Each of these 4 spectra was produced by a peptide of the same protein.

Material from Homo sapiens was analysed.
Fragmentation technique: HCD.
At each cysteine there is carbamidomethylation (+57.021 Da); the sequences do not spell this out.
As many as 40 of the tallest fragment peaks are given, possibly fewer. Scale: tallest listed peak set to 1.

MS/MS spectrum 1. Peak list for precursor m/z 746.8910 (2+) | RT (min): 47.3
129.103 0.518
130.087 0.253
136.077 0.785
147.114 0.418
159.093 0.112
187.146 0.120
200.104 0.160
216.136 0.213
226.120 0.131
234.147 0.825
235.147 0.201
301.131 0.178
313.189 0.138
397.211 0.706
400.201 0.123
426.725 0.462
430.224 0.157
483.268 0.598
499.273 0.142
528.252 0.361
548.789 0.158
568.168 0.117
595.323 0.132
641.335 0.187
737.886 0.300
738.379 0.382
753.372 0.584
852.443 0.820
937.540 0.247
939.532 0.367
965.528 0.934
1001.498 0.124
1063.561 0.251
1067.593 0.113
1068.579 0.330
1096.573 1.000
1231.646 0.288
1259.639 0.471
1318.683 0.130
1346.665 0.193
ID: RWSPPEVLMYSK
Probability: 99%
Peak annotations: {"y1-H2O": 129.10, "y1-NH3": 130.09, "imm. Y": 136.08, "y1": 147.11, "imm. W": 159.09, "y2-H2O": 216.14, "y2": 234.15, "y3": 397.21, "b7++": 426.73, "b3": 430.22, "b8++": 483.27, "y4": 528.25, "b9++": 548.79, "y5": 641.34, "parent-H2O++": 737.89, "parent-NH3++": 738.38, "b6": 753.37, "b7": 852.44, "b8": 965.53, "y9": 1063.56, "a9": 1068.58, "b9": 1096.57, "a10": 1231.65, "b10": 1259.64, "b11": 1346.67}

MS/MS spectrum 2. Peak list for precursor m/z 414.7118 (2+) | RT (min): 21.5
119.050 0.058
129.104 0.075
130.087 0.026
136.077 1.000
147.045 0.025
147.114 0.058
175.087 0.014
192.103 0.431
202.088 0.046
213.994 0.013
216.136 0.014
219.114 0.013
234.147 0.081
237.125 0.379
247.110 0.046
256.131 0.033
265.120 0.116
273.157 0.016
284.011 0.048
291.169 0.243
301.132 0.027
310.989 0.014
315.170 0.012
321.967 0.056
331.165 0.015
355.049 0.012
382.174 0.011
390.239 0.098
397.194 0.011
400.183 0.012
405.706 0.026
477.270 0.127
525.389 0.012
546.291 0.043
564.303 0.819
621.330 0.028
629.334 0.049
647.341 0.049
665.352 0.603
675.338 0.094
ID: YTSSVGSK
Probability: 99%
Peak annotations: {"y1-H2O": 129.10, "y1-NH3": 130.09, "imm. Y": 136.08, "y1": 147.11, "y2-H2O": 216.14, "y2": 234.15, "a2": 237.13, "b2-H2O": 247.11, "b2": 265.12, "y3-H2O": 273.16, "y3": 291.17, "internal SSVG": 331.17, "y4": 390.24, "parent-H2O++": 405.71, "y5": 477.27, "y6-H2O": 546.29, "y6": 564.30, "y7-H2O": 647.34, "y7": 665.35}

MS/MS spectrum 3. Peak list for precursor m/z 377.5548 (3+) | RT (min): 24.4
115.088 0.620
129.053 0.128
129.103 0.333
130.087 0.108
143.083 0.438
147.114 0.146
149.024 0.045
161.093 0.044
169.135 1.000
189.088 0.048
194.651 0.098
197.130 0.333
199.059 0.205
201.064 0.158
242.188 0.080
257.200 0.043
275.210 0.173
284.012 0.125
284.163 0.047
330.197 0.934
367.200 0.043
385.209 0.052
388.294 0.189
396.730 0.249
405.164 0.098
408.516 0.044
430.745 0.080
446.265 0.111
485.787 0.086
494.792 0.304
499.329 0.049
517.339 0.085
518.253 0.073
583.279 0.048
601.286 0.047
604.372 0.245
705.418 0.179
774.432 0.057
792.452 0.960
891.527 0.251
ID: AAPVSTSELKK
Probability: 99%
Peak annotations: {"a2": 115.09, "y1-H2O": 129.10, "y1-NH3": 130.09, "b2": 143.08, "y1": 147.11, "internal ST-CO": 161.09, "internal PV-CO": 169.14, "internal ST": 189.09, "y3++": 194.65, "internal PV": 197.13, "internal LK": 242.19, "y2-H2O": 257.20, "y2": 275.21, "internal PVS": 284.16, "y9+++": 330.20, "internal PVST": 385.21, "y3": 388.29, "y7++": 396.73, "internal STSE": 405.16, "y8++": 446.27, "y9-H2O++": 485.79, "y9++": 494.79, "y4-H2O": 499.33, "y4": 517.34, "internal PVSTSE": 601.29, "y5": 604.37, "y6": 705.42, "y7": 792.45, "y8": 891.53}

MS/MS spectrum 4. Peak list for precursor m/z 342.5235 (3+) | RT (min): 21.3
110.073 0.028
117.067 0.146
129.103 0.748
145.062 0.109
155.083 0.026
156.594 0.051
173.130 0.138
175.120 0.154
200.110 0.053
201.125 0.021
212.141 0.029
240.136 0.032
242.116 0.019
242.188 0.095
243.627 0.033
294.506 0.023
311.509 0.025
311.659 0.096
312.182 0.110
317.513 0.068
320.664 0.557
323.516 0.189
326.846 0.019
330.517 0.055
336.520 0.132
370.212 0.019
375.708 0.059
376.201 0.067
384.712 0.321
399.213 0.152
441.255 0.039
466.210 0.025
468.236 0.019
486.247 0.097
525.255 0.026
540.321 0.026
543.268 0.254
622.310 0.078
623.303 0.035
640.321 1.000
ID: GSLKPGSSHR
Probability: 99%
Peak annotations: {"imm. H": 110.07, "a2": 117.07, "b2": 145.06, "internal PG": 155.08, "y2++": 156.59, "internal SL-CO": 173.13, "y1": 175.12, "y3++": 200.11, "internal SL": 201.13, "b3-H2O": 240.14, "internal PGS": 242.12, "internal LK": 242.19, "y4++": 243.63, "y8+++": 294.51, "y6-H2O++": 311.66, "y2": 312.18, "y6++": 320.66, "y9+++": 323.52, "parent-H2O+++": 336.52, "internal KPGS": 370.21, "y7-H2O++": 375.71, "y7-NH3++": 376.20, "y7++": 384.71, "y3": 399.21, "y8++": 441.26, "internal PGSSH": 466.21, "y4-H2O": 468.24, "y4": 486.25, "y5-H2O": 525.26, "b6": 540.32, "y5": 543.27, "y6-H2O": 622.31, "y6": 640.32}

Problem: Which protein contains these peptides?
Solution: Tyrosine-protein kinase BTK (BTK, Q06187).

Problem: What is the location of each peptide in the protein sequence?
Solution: GSLKPGSSHR (173-182), AAPVSTSELKK (208-218), YTSSVGSK (551-558), RWSPPEVLMYSK (562-573).

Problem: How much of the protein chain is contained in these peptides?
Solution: 6% of the sequence (41 out of 659 residues).